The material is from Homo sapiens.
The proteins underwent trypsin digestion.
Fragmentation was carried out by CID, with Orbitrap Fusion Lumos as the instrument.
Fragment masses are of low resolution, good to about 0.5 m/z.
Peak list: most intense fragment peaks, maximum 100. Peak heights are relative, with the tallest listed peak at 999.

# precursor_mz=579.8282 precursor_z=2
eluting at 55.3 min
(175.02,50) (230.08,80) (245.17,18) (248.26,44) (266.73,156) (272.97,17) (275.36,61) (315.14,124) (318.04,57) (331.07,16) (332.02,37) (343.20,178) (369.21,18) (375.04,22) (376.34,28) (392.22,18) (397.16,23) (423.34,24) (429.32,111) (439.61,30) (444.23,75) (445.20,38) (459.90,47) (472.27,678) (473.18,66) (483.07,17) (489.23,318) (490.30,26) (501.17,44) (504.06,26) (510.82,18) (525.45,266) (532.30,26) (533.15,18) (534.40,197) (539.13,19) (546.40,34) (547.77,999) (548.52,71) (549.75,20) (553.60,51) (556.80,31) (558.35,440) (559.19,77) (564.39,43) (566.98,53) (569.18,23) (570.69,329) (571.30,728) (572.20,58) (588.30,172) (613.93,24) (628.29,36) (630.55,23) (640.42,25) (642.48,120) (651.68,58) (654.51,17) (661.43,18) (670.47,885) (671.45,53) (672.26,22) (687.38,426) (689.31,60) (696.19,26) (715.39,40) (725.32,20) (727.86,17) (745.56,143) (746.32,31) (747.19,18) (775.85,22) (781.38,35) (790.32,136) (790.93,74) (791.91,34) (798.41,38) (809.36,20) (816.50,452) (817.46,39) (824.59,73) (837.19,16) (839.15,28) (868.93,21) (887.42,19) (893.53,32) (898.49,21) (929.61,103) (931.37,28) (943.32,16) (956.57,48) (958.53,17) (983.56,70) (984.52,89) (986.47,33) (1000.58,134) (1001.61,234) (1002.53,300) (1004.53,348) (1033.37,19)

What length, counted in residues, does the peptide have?
It contains 8 residues.

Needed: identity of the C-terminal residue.
The residue is arginine (R).

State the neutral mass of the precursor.
With 1.00728 as the proton mass, (m/z − 1.00728) × 2 = 1157.642 Da.

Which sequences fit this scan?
{"(tmt)-LEVVPGC(cam)R": "very strong, 99%"}

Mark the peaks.
392.22	y3
489.23	y4
588.30	y5
687.38	y6
816.50	y7
343.20	b1
472.27	b2
670.47	b4
824.59	b6
984.52	b7
798.41	y7-H2O
315.14	a1
444.23	a2
642.48	a4
956.57	a7
570.69	precursor-H2O++
473.18	b2 isotope
490.30	y4 isotope
671.45	b4 isotope
817.46	y7 isotope